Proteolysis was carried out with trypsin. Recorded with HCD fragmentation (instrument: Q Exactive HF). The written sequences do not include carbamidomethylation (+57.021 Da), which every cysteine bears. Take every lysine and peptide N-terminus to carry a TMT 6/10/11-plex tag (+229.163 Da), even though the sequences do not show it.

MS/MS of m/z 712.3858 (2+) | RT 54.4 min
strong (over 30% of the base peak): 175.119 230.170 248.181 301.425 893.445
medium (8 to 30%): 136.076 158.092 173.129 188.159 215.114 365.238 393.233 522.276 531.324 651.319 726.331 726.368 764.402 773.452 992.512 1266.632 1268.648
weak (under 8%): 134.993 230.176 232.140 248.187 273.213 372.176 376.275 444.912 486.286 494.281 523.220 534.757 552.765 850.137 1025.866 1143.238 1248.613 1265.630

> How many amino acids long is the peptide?
Length: 10 residues.

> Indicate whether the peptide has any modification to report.
Reportable modification: yes; deamidation on Q5.

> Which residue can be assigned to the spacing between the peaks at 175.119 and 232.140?
A residue mass of 57.021, that of glycine (G), matches the observed gap of 57.021.

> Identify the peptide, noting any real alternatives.
YEELQ(deam)VTVGR, 99%

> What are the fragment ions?
230.170 tag ion; 893.445 b5; 175.119 y1; 651.319 b3; 764.402 b4; 393.233 b1; 773.452 y7; 215.114 y2-NH3; 158.092 y1-NH3; 531.324 y5; 365.238 a1; 136.076 imm(Y); 522.276 b2; 992.512 b6; 372.176 internal-EEL; 494.281 a2; 232.140 y2

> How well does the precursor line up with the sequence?
m/z calculated: 712.3852. Resulting error: +0.9 ppm.

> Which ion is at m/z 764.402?
The ion b4 gives the peak at m/z 764.402; it corresponds to the first 4 residues (YEEL), charge 1+.

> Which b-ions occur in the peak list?
b1, b2, b3, b4, b5 and b6.